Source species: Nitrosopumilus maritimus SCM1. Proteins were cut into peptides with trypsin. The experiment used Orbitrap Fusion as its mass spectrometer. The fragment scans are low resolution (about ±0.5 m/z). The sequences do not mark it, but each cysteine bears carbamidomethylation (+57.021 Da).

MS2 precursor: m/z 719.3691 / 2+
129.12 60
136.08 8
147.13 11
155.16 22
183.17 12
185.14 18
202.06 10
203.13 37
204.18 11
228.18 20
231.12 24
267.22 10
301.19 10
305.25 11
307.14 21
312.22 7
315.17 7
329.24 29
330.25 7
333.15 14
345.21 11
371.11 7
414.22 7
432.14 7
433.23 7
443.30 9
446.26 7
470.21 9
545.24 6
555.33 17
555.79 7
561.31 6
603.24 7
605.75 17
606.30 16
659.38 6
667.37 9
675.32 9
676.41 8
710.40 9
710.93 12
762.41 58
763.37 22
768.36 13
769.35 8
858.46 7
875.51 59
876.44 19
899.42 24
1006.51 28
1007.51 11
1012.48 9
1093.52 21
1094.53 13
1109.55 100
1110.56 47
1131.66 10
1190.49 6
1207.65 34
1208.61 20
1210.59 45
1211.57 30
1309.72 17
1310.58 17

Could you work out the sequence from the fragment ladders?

Converting the precursor at m/z 719.3691 (2+) to neutral mass gives 1436.724 Da.

Beginning at water plus a proton (19.018), read the y ions from the C-terminus:
y1 147.13: +128.11 = K/Q
y2 307.14: +160.01 = C(+57.02)
y 667.37: +360.23 = a gap (residues unknown)
y 768.36: +100.99 = T
y 899.42: +131.06 = M
y 1012.48: +113.06 = L/I
y 1109.55: +97.07 = P
y 1210.59: +101.04 = T
y 1309.72: +99.13 = V
Intact peptide (MH+) less the final y ion: 128.01 = K/Q

b ions: N-terminus first, starting mass one proton (1.007):
b2 228.18: +227.17 = possibly A + R, or K/Q + V, or L/I + N
b3 329.24: +101.06 = T
b 1131.66: +802.42 = a gap (residues unknown)
Remainder from the last b ion to MH+ minus water: 288.06 = possibly C(+57.02) + K/Q

Result: (K/Q)VTPLMT<gap 360.23>C(K/Q), incomplete where a mass is shown. Each L may be isoleucine.

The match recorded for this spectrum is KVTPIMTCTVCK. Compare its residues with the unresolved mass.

- C(+57.02)TV: calculated 360.147, observed 360.23
Whole peptide: calculated 1436.719 Da, measured 1436.724.

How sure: near certain, 99%
Peak assignments:
ion	m/z
y1-H2O	129.12
y1	147.13
b2	228.18
a3	301.19
y2	307.14
b3-NH3	312.22
b3	329.24
y9^2+	555.33
y10^2+	605.75
y5	667.37
precursor-H2O^2+	710.40
y6	768.36
y6 isotope	769.35
y7	899.42
y8	1012.48
y9	1109.55
y9 isotope	1110.56
b10	1131.66
y10	1210.59
y10 isotope	1211.57
y11	1309.72
y11 isotope	1310.58